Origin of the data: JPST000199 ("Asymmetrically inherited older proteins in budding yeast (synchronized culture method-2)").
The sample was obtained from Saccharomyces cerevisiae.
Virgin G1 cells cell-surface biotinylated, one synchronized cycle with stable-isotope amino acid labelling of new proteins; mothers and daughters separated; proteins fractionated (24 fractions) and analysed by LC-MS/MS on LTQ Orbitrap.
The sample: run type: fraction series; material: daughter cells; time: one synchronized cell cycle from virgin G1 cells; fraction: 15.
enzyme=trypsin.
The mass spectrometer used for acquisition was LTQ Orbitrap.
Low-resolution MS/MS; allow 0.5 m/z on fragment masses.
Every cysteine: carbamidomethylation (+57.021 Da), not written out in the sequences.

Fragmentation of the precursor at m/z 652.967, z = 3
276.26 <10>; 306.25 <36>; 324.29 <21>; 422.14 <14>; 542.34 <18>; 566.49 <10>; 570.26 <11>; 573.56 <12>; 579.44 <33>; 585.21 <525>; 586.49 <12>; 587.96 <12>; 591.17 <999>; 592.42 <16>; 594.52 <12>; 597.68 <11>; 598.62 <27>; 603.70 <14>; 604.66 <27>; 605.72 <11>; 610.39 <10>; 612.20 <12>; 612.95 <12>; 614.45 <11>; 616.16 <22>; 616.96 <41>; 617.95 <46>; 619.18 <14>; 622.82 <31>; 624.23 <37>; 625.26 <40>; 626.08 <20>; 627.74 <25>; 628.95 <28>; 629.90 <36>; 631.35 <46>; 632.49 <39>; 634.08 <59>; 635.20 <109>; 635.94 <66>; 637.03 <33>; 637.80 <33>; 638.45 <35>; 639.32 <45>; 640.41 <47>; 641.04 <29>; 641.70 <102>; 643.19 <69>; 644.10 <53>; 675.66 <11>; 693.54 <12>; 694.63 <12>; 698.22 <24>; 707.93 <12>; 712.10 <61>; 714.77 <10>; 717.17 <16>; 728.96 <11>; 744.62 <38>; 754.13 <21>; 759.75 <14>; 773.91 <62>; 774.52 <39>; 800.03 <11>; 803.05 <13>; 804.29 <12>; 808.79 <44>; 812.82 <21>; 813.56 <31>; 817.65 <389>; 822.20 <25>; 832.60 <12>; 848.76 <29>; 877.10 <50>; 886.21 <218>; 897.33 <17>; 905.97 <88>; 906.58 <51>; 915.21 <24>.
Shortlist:
1) SVHSNERPFACHICDK - 0.99
Formula: C81H125N27O26S2
Calculated monoisotopic mass: 1955.8730 Da
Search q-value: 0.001
Protein: Zinc finger protein MSN2 (MSN2, P33748)
Residues: 668-683
Residues the ladder does not order: S1-V2, N5-D15
Assigned peaks:
- 773.91: y12^2
- 817.65: y13^2
- 591.17: y14^3
- 324.29: b3
- 905.97: b15^2
- 585.21: y14-H2O^3
- 635.20: b11-NH3^2
- 886.21: y14^2 or y7-NH3